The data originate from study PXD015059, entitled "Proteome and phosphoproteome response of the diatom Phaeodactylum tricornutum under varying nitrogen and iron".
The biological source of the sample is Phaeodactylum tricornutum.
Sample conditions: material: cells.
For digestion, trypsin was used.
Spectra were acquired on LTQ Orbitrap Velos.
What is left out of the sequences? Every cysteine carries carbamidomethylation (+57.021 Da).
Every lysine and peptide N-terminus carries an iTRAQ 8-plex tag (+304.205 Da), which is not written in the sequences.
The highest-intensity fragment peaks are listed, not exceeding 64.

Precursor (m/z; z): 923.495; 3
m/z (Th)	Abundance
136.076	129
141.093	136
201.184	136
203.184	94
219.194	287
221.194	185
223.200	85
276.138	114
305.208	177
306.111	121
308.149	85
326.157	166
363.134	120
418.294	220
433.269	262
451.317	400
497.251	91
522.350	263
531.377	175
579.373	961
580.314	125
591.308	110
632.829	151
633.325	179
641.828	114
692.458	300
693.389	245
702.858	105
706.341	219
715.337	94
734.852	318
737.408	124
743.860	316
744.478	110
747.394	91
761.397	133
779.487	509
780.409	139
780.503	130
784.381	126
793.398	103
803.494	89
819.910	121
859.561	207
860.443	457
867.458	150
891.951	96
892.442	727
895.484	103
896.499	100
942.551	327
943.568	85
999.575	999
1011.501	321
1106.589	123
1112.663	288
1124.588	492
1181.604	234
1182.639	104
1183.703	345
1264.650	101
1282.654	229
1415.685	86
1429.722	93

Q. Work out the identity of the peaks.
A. 451.317 -> y1 +K; 522.350 -> y2 +A; 579.373 -> y3 +G; 692.458 -> y4 +I; 779.487 -> y5 +S; 942.551 -> y6 +Y; 999.575 -> y7 +G; 1112.663 -> y8 +L; 1183.703 -> y9 +A; 433.269 -> b1 +Q; 580.314 -> b2 +M[Oxidation]; 693.389 -> b3 +L; 780.409 -> b4 +S; 867.458 -> b5 +S; 1011.501 -> b7 +GS; 1124.588 -> b8 +L; 1181.604 -> b9 +G; 1282.654 -> b10 +T; 1106.589 -> b8-H2O; 1264.650 -> b10-H2O; 306.111 -> internal GTM[Oxidation]; 363.134 -> internal GTM[Oxidation]G; 136.076 -> imm(Y)

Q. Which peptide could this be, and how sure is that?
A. QM[Oxidation]LSSGSLGTM[Oxidation]GVALGYSIGAK [confident, 99%]

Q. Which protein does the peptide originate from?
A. Carboxy-lyase (PHATRDRAFT_56476, B7G2T9), residues 651 to 672.